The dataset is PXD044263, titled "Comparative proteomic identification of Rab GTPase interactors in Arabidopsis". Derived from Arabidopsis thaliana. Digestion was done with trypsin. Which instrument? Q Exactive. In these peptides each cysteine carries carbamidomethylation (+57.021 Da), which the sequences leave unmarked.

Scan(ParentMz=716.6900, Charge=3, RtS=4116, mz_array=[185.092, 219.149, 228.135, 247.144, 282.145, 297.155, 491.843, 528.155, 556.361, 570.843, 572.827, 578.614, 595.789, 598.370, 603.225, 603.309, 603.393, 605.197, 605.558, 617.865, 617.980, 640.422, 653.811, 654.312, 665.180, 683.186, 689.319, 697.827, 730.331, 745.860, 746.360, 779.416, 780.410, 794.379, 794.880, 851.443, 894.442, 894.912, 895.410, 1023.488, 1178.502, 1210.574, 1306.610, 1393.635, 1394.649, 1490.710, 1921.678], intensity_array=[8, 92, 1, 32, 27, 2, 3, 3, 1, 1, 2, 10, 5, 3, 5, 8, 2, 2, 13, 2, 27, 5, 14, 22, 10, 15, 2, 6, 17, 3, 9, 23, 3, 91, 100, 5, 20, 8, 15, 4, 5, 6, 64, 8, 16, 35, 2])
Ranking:
- FVLGGSPPSPWEDFQSNRK	firm, 99%
Mods: none; Monoisotopic mass: 2147.0436 Da; Intensity explained: 75%
Peak assignments:
m/z 779.416: y6
m/z 894.442: y7
m/z 1023.488: y8
m/z 1306.610: y10
m/z 653.811: y10 2+
m/z 1393.635: y11
m/z 1490.710: y12
m/z 745.860: y12 2+
m/z 794.379: y13 2+
m/z 894.912: y16 2+
m/z 247.144: b2
m/z 219.149: a2
m/z 185.092: internal-SP
m/z 228.135: internal-LGG
m/z 282.145: internal-SPP
m/z 654.312: y10 2+ iso1
m/z 794.880: y13 2+ iso1
m/z 895.410: y16 2+ iso1